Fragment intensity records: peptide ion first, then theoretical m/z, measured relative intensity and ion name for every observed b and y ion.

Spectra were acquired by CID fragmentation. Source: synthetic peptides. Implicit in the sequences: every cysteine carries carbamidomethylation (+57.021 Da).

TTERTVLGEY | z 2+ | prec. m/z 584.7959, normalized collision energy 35
'182.081': 21 y1
'203.103': 2 b2
'295.151': 1 b5++
'311.124': 4 y2
'332.145': 1 b3
'368.145': 29 y3
'401.227': 2 b7++
'419.227': 1 y7++
'429.738': 2 b8++
'481.229': 31 y4
'483.748': 1 y8++
'488.246': 7 b4
'494.259': 84 b9++
'534.272': 1 y9++
'589.294': 1 b5
'681.345': 4 y6
'688.362': 42 b6
'801.446': 100 b7
'837.446': 3 y7
'858.468': 18 b8
'966.489': 12 y8
'987.511': 51 b9
'1067.537': 1 y9

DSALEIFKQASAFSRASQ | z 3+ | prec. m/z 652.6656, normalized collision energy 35
'203.066': 1 b2
'231.127': 1 y4++
'234.108': 4 y2
'274.103': 1 b3
'305.146': 2 y3
'348.177': 4 y6++
'383.696': 2 y7++
'387.187': 1 b4
'427.212': 2 y8++
'452.742': 1 b8++
'461.247': 10 y4
'516.230': 3 b5
'516.772': 8 b9++
'526.760': 1 y10++
'548.279': 20 y5
'552.290': 11 b10++
'590.807': 4 y11++
'595.806': 22 b11++
'629.314': 4 b6
'631.325': 21 b12++
'664.341': 2 y12++
'695.347': 39 y6
'704.859': 16 b13++
'720.883': 4 y13++
'748.375': 15 b14++
'766.384': 10 y7
'776.383': 10 b7
'785.405': 8 y14++
'826.426': 23 b15++
'841.947': 3 y15++
'853.416': 8 y8
'861.944': 74 b16++
'877.465': 3 y16++
'904.477': 5 b8
'905.460': 100 b17++
'920.981': 1 y17++
'924.453': 1 y9
'1032.536': 1 b9
'1052.512': 1 y10
'1103.573': 3 b10
'1190.605': 1 b11
'1261.642': 2 b12

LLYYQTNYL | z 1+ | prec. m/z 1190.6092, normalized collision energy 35
'390.239': 2 b3
'409.208': 1 y3
'510.256': 3 y4
'553.302': 2 b4
'638.314': 10 y5
'681.361': 17 b5
'782.408': 13 b6
'801.378': 18 y6
'896.451': 27 b7
'964.441': 10 y7
'1059.515': 100 b8
'1077.525': 2 y8

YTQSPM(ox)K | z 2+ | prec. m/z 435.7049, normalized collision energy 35
'147.113': 6 y1
'265.118': 43 b2
'294.148': 7 y2
'303.649': 5 y5++
'354.173': 6 y6++
'391.201': 20 y3
'393.177': 7 b3
'478.233': 37 y4
'480.209': 7 b4
'577.262': 3 b5
'606.292': 100 y5
'707.339': 17 y6
'724.297': 6 b6

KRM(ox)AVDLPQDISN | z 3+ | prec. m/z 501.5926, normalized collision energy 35
'143.105': 1 b2++
'220.093': 14 y2
'252.142': 1 b4++
'285.203': 1 b2
'301.676': 1 b5++
'333.177': 1 y3
'359.189': 2 b6++
'415.731': 5 b7++
'432.239': 1 b3
'448.204': 2 y4
'464.258': 1 b8++
'528.287': 3 b9++
'576.262': 1 y5
'585.800': 8 b10++
'602.344': 1 b5
'642.342': 62 b11++
'673.315': 2 y6
'685.858': 100 b12++
'717.371': 1 b6
'786.399': 1 y7
'830.455': 1 b7
'901.426': 1 y8
'927.508': 1 b8
'1000.495': 1 y9